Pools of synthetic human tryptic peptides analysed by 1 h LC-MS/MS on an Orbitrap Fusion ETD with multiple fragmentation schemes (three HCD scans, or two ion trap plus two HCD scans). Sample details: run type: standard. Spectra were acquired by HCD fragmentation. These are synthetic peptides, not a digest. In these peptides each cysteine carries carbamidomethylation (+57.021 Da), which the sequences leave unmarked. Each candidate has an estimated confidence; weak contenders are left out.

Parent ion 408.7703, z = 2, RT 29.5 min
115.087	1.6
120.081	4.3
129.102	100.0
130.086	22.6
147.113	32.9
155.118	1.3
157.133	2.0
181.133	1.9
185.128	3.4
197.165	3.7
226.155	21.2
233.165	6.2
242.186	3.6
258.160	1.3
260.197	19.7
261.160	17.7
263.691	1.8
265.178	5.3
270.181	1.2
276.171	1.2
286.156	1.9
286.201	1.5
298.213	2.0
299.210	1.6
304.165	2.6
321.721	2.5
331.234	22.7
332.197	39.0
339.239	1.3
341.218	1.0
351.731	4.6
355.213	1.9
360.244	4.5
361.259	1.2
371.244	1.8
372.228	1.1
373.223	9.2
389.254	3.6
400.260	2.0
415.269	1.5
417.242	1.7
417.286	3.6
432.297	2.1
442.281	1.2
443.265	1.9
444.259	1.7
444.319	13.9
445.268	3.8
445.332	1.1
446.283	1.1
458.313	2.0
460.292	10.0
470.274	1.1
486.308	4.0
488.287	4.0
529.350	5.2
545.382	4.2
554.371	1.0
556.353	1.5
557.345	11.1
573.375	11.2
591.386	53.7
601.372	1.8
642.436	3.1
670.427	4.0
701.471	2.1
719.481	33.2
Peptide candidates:
#1 PKFLALK: 99%
Theoretical neutral mass: 815.5269 Da
Order not fixed by the main ion series: none
Fragment annotation: {"imm F": 120.081, "y1-H2O": 129.102, "y1-NH3": 130.086, "y1": 147.113, "int(LA-CO)": 157.133, "int(LA)": 185.128, "b2": 226.155, "int(FL-CO)": 233.165, "y2-H2O": 242.186, "y2": 260.197, "int(FL)": 261.160, "int(KF)": 276.171, "int(LAL)": 298.213, "y3": 331.234, "int(FLA)": 332.197, "y6-NH3²⁺": 351.731, "b3-H2O": 355.213, "y6²⁺": 360.244, "b3": 373.223, "int(KFL)": 389.254, "parent-NH3²⁺": 400.260, "y4": 444.319, "a4": 458.313, "int(KFLA)": 460.292, "b4": 486.308, "a5": 529.350, "b5": 557.345, "y5": 591.386, "a6": 642.436, "b6": 670.427, "y6": 719.481}